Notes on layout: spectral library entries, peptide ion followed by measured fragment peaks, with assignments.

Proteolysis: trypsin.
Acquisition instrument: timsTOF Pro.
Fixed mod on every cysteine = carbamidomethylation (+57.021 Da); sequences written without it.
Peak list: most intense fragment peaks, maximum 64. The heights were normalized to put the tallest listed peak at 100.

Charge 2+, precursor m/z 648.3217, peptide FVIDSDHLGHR
219.146 = 22 <a2>; 310.170 = 22 <y5++>; 328.179 = 16 <internal VID>; 353.175 = 16; 369.192 = 40 <y3>
411.700 = 17; 437.130 = 20; 455.151 = 11; 456.210 = 12; 465.153 = 11
468.704 = 17 <y8++>; 482.286 = 13 <y4>; 483.276 = 28; 502.683 = 13; 516.746 = 28 <y9-NH3++>
516.757 = 14; 517.580 = 17; 525.250 = 44; 525.262 = 13 <y9++>; 526.758 = 17
527.234 = 14; 543.768 = 10; 574.785 = 17 <y10++>; 575.281 = 27; 575.791 = 23
589.882 = 15; 602.310 = 13 <y5-NH3>; 619.333 = 100 <y5>; 620.353 = 11; 621.025 = 16
626.387 = 10; 626.862 = 17; 629.249 = 11; 641.314 = 17; 652.341 = 10
667.301 = 14; 678.307 = 12; 693.333 = 11; 716.353 = 17 <y6-H2O>; 734.354 = 11
734.367 = 14 <y6>; 735.352 = 26; 745.344 = 16; 762.315 = 12; 763.306 = 11
779.335 = 11; 814.365 = 13 <b7>; 821.396 = 26 <y7>; 859.395 = 11; 883.362 = 21
909.477 = 11; 918.403 = 14 <y8-H2O>; 919.409 = 19 <y8-NH3>; 928.452 = 11; 936.414 = 53 <y8>
937.425 = 54 <y8 M+1>; 940.471 = 15; 948.924 = 13; 989.475 = 14; 1032.484 = 16 <y9-NH3>
1049.493 = 68 <y9>; 1051.517 = 40; 1054.071 = 15; 1065.573 = 17
Assignment confidence: 99%